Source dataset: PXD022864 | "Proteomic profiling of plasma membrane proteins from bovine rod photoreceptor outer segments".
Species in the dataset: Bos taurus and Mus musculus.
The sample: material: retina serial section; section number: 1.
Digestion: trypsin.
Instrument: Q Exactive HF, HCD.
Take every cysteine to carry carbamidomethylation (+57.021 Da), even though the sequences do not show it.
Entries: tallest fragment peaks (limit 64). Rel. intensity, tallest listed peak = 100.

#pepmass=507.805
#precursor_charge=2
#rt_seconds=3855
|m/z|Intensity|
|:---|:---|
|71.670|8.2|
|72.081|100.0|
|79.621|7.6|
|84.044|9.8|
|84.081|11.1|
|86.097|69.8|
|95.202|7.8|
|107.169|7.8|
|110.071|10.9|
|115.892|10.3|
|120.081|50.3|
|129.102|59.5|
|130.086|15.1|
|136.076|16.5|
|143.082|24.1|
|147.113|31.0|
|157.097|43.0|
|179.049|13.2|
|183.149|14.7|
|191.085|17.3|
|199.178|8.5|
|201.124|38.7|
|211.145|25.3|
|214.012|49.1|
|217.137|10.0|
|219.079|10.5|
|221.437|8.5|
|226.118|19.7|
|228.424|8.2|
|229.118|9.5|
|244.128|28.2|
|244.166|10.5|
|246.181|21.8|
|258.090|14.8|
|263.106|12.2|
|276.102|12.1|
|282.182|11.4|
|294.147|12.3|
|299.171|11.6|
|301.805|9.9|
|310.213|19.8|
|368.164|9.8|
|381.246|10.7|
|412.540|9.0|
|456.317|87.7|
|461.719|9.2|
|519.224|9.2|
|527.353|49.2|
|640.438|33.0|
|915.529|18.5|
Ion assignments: 147.11 y1; 246.18 y2; 456.32 y4; 527.35 y5; 640.44 y6; 915.53 y9; 157.10 b2; 244.13 b3; 130.09 y1-NH3; 226.12 b3-H2O; 129.10 a2; 183.15 PL-CO internal; 191.09 SM-CO internal; 211.15 PL internal; 219.08 SM internal; 258.09 GSM-H2O internal; 276.10 GSM internal; 282.18 IAP internal; 310.21 PLV internal; 381.25 APLV internal; 72.08 immonium V; 84.08 immonium K-NH3; 86.10 immonium L/I
Sequences that fit: {"VGSMIAPLVK": "confident"}
Monoisotopic mass: 1013.5943 Da | Share of listed intensity explained: 65% | Backbone bonds with an ion: 8 of 9 | Source protein: Organic anion transporter 3 (Slc22a8, O88909) | Location: 455-464 | Stretches of unproven order: P7-L8